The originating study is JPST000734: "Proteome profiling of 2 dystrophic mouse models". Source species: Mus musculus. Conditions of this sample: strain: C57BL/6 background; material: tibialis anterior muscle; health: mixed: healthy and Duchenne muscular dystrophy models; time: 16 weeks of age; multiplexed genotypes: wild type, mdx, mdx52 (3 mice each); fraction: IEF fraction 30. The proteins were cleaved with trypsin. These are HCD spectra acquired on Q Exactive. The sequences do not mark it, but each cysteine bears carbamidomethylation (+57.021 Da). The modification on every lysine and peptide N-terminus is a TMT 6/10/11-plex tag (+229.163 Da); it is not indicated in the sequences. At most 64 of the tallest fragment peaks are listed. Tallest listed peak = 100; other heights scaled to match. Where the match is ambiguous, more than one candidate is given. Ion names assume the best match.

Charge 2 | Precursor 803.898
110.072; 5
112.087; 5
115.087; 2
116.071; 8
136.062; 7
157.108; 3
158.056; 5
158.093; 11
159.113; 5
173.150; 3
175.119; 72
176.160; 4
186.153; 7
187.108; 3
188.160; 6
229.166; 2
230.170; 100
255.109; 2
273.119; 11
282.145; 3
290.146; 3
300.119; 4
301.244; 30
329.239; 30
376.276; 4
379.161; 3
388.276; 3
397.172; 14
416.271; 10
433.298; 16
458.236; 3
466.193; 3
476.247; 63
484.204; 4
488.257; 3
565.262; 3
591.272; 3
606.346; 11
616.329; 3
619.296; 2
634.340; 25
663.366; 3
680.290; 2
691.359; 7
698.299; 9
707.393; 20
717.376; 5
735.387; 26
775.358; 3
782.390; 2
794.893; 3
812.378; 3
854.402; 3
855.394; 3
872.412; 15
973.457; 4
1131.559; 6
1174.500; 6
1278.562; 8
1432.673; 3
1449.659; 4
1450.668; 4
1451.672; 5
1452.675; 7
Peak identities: 175.119 (y1); 290.146 (y2); 476.247 (y4); 591.272 (y5); 775.358 (y7); 872.412 (y8); 973.457 (y9); 1278.562 (y11); 329.239 (b1); 416.271 (b2); 634.340 (b3); 735.387 (b4); 1131.559 (b8); 1432.673 (b11); 157.108 (y1-H2O); 158.093 (y1-NH3); 273.119 (y2-NH3); 458.236 (y4-H2O); 854.402 (y8-H2O); 1174.500 (y10-NH3); 616.329 (b3-H2O); 717.376 (b4-H2O); 301.244 (a1); 388.276 (a2); 606.346 (a3); 707.393 (a4); 794.893 (prec-H2O^2); 159.113 (int. SV-CO); 187.108 (int. SV); 282.145 (int. PPS); 300.119 (int. PSD); 397.172 (int. PPSD); 484.204 (int. PPSDS); 112.087 (Imm-R-NH3); 230.170 (tag ion)
Putative peptide: VSW[Dioxidation]TPPSDSVDR (strong, 90%)
PTMs: dioxidation on W3
Explained intensity: 79%
Backbone bonds with an ion: 9 of 11
From protein: Collagen alpha-1(XII) chain (Col12a1, Q60847)
Residues: 1403-1414
Species: Mus musculus
Precursor neutral mass: 1605.781 Da